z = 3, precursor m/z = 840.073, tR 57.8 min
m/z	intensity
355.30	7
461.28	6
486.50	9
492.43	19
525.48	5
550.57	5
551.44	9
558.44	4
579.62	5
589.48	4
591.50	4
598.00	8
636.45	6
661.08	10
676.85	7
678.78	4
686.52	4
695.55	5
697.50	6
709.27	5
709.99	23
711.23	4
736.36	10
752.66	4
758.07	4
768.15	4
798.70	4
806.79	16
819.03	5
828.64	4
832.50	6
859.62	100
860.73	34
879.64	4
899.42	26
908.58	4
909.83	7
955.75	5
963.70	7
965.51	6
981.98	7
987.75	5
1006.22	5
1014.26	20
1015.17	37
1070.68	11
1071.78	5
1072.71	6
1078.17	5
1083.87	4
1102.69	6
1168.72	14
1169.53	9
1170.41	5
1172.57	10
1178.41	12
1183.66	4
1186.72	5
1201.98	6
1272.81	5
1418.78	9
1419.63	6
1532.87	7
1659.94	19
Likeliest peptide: SSGFITEGEYEAM[+15.9949]LQPLNSTSIK
Match confidence: fairly confident, 90%
Explained intensity: 48% | Backbone bonds with an ion: 10 of 22 | Protein: Polycomb protein Su(z)12 (Su(z)12, Q9NJG9) | Taxon: Drosophila melanogaster | Measured neutral mass: 2517.197 Da | Order not fixed by the main ion series: S1-F4, G8-E9, Y10-A12, P16-I22
Peak identities:
355.30	7	n/a
461.28	6	n/a
486.50	9	n/a
492.43	19	b(5)
525.48	5	n/a
550.57	5	n/a
551.44	9	n/a
558.44	4	n/a
579.62	5	n/a
589.48	4	n/a
591.50	4	n/a
598.00	8	n/a
636.45	6	b(12) 2+
661.08	10	n/a
676.85	7	n/a
678.78	4	n/a
686.52	4	n/a
695.55	5	n/a
697.50	6	n/a
709.27	5	n/a
709.99	23	b(13) 2+
711.23	4	n/a
736.36	10	n/a
752.66	4	n/a
758.07	4	n/a
768.15	4	n/a
798.70	4	n/a
806.79	16	n/a
819.03	5	n/a
828.64	4	n/a
832.50	6	n/a
859.62	100	y(8)
860.73	34	y(8) isotope
879.64	4	n/a
899.42	26	y(16) 2+
908.58	4	b(9)
909.83	7	n/a
955.75	5	n/a
963.70	7	y(17) 2+
965.51	6	n/a
981.98	7	n/a
987.75	5	y(9)
1006.22	5	n/a
1014.26	20	y(18) 2+
1015.17	37	n/a
1070.68	11	y(19) 2+
1071.78	5	n/a
1072.71	6	n/a
1078.17	5	n/a
1083.87	4	n/a
1102.69	6	n/a
1168.72	14	n/a
1169.53	9	n/a
1170.41	5	n/a
1172.57	10	y(21) 2+ or a(11)
1178.41	12	n/a
1183.66	4	n/a
1186.72	5	b(22) 2+
1201.98	6	n/a
1272.81	5	n/a
1418.78	9	b(13)
1419.63	6	b(13) isotope
1532.87	7	n/a
1659.94	19	b(15)

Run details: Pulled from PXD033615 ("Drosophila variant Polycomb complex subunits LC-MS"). The sample analysed here came from Drosophila melanogaster. Formaldehyde-crosslinked nuclear extracts from 12-24 h embryos; tandem IgG and streptavidin affinity purification of tagged baits; on-bead trypsin digestion; C18 StageTip desalting; LC-MS/MS on Orbitrap Velos Pro, Elite or Exploris 480. The sample: material: embryo nuclear extract; time: 12 to 24 h embryos; treatment: bait Ez and Jarid2 (split-tag); genotype: split-tag transgenic line; method: split-tag affinity purification. Protease for the digest: trypsin. Fragmentation used: CID. Fragment masses are of low resolution, good to about 0.5 m/z.